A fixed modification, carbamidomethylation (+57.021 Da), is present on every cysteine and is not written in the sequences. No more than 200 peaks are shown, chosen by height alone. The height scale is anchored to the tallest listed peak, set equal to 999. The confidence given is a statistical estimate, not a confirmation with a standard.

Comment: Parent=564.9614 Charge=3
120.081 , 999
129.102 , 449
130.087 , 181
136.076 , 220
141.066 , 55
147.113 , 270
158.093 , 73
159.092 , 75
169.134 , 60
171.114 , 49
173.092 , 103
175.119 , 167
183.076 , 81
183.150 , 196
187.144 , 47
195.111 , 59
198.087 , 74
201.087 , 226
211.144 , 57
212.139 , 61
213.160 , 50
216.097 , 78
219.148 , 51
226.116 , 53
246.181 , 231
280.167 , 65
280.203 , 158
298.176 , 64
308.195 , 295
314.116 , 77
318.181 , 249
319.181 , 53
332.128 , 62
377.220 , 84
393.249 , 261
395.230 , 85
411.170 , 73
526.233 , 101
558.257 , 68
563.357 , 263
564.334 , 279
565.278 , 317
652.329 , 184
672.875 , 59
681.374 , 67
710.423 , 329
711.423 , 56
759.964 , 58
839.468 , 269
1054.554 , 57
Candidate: EAMPPLSQEFGLFVK [99%]
Modified residues: none; Monoisotopic mass: 1691.8593 Da; Error: +1.8 ppm; Share of listed intensity explained: 74%; Bond coverage: 10 of 14; Observed mass: 1691.862 Da
Fragment matches: 120.081 is F immonium, 129.102 is y1-H2O, 130.087 is y1-NH3, 147.113 is y1, 171.114 is int. GL, 173.092 is a2, 183.076 is b2-H2O, 183.150 is int. PL-CO, 195.111 is int. PP, 198.087 is int. SQ-H2O, 201.087 is b2, 211.144 is int. PL, 216.097 is int. SQ, 246.181 is y2, 280.167 is int. PLS-H2O, 298.176 is int. PLS, 308.195 is int. PPL, 314.116 is b3-H2O, 318.181 is int. FGL, 332.128 is b3, 393.249 is y3, 395.230 is int. PPLS, 411.170 is b4-H2O, 526.233 is b5, 563.357 is y5, 652.329 is int. PPLSQE, 681.374 is y12(2+), 710.423 is y6, 711.423 is y6 isotope, 839.468 is y7, 1054.554 is y9

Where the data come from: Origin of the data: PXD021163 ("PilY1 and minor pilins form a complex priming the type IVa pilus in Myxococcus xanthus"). The sample derives from Myxococcus xanthus DK 1622. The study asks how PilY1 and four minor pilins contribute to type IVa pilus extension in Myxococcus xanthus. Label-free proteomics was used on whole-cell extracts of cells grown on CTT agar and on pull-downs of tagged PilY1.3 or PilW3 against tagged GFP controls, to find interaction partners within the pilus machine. Experimental condition: strain: DK1622 derivative. The protein sample was treated with trypsin for digestion. The instrument was Q Exactive.